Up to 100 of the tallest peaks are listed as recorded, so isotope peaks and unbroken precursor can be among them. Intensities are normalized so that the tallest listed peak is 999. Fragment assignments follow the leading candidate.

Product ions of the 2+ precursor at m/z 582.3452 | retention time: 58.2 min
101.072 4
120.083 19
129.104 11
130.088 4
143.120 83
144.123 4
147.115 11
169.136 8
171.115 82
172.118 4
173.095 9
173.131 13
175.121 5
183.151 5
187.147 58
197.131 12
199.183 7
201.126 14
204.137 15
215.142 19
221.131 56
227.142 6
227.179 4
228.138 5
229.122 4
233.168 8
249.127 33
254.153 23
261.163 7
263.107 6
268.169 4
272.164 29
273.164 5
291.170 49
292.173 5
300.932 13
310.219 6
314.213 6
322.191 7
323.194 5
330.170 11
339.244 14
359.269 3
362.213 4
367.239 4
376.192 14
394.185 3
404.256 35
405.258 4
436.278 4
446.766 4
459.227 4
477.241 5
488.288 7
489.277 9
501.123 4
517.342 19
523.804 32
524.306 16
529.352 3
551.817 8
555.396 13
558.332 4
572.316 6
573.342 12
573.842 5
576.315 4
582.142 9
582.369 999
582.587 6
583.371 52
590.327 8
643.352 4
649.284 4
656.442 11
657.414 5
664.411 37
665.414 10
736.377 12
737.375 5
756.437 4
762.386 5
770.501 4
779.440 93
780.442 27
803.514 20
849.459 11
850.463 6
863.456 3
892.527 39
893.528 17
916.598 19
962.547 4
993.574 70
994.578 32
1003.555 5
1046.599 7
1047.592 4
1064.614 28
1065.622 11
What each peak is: y1 +K = 147.115, y2 +G = 204.137, y3 +S = 291.170, y4 +L = 404.256, y5 +L = 517.342, y6 +F = 664.411, y7 +D = 779.440, y8 +L = 892.527, y8^2 = 446.766, y9 +T = 993.574, y10 +A = 1064.614, b2 +VA = 171.115, b3 +T = 272.164, y1-H2O = 129.104, y1-NH3 = 130.088, y9-H2O^2 = 488.288, y10-H2O = 1046.599, y10-H2O^2 = 523.804, b3-H2O = 254.153, b4-H2O = 367.239, a2 = 143.120, p-H2O^2 = 573.342, int(AT) = 173.095, int(LS-CO) = 173.131, int(TL-CO) = 187.147, int(TL-H2O) = 197.131, int(LL-CO) = 199.183, int(LS) = 201.126, int(TL) = 215.142, int(LL) = 227.179, int(LD) = 229.122, int(FL-CO) = 233.168, int(FL) = 261.163, int(DF) = 263.107, int(LLS) = 314.213, int(TLD) = 330.170, int(LDF) = 376.192, int(TLDF) = 477.241, int(LDFL) = 489.277, Imm-F = 120.083, a2 M+1 = 144.123, b2 M+1 = 172.118, b3 M+1 = 273.164, y3 M+1 = 292.173, y4 M+1 = 405.258, y10-H2O^2 M+1 = 524.306, p-H2O^2 M+1 = 573.842, y6 M+1 = 665.414, y7 M+1 = 780.442, y8 M+1 = 893.528, y9 M+1 = 994.578, y10 M+1 = 1065.622
Plausible peptides:
1. VATLDFLLSGK - very high
Modified residues: none
Theoretical neutral mass: 1162.6598 Da
Mass error: +13.8 ppm
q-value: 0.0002
Taxon: Carnobacterium divergens
Order not fixed by the main ion series: none
Apparently also in the isolation window: TFIFTPVIVK/2 at m/z 582.87, with b2 = 249.127, y3 = 359.269, b3 = 362.213, y5 = 555.396, y6 = 656.442, y7 = 803.514, y8 = 916.598

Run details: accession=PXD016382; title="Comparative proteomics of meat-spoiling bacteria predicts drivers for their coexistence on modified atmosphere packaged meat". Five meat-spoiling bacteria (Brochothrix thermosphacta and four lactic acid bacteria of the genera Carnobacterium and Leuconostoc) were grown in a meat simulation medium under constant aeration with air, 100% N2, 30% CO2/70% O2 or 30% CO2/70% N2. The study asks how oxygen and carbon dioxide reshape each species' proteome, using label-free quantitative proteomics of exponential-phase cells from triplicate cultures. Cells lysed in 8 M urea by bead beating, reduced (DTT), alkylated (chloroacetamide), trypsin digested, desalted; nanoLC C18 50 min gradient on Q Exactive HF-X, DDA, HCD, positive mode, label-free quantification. Sample conditions: material: bacterial cells; medium: meat simulation medium; time: exponential growth phase. Cleavage enzyme: trypsin. Acquisition details: instrument Q Exactive HF-X, fragmentation HCD.